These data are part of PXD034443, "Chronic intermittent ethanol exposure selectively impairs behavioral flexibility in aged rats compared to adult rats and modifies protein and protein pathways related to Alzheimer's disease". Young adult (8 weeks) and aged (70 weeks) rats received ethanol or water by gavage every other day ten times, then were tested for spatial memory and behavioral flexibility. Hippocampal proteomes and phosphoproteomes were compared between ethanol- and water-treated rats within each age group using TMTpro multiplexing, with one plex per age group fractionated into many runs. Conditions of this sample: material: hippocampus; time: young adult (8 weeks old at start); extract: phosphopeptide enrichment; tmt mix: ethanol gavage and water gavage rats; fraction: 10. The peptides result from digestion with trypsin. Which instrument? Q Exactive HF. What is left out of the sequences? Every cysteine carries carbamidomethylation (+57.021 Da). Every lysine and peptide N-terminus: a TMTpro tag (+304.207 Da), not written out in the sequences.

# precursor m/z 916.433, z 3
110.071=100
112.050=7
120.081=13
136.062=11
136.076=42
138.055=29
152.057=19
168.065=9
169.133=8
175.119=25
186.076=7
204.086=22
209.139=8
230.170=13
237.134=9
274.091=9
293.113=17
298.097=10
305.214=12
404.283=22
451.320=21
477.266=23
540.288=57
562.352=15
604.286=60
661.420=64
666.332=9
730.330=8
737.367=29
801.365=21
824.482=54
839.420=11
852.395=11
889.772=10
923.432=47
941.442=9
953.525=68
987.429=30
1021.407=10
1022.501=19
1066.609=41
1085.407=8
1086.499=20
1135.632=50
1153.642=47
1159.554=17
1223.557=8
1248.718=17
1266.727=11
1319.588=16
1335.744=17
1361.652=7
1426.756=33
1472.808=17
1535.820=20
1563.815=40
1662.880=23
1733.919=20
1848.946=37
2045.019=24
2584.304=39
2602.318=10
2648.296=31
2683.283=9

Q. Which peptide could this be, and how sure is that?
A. {"VTGVYELSLCHVADAGS[Phospho]PGM[Oxidation]QR": "high"}

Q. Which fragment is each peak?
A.
m/z 110.071: imm(H)
m/z 136.076: imm(Y)
m/z 175.119: y1
m/z 209.139: internal HV-CO
m/z 237.134: internal HV
m/z 293.113: internal YE
m/z 298.097: internal CH
m/z 305.214: tag ion
m/z 404.283: b1
m/z 540.288: y5-CH4SO
m/z 562.352: b3
m/z 604.286: y5
m/z 661.420: b4
m/z 730.330: y7-H3PO4
m/z 801.365: y8-H3PO4
m/z 824.482: b5
m/z 953.525: b6
m/z 987.429: y10-H3PO4
m/z 1021.407: y10-CH4SO
m/z 1066.609: b7
m/z 1085.407: y10
m/z 1086.499: y11-H3PO4
m/z 1135.632: b8-H2O
m/z 1153.642: b8
m/z 1223.557: y12-H3PO4
m/z 1248.718: b9-H2O
m/z 1266.727: b9
m/z 1426.756: b10
m/z 1535.820: a11
m/z 1563.815: b11
m/z 1662.880: b12
m/z 1733.919: b13
m/z 1848.946: b14

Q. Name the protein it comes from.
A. Kinesin-like protein KIF1A (Kif1a, F1M4A4), residues 1338 to 1359.

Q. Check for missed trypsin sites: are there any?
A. The peptide contains none.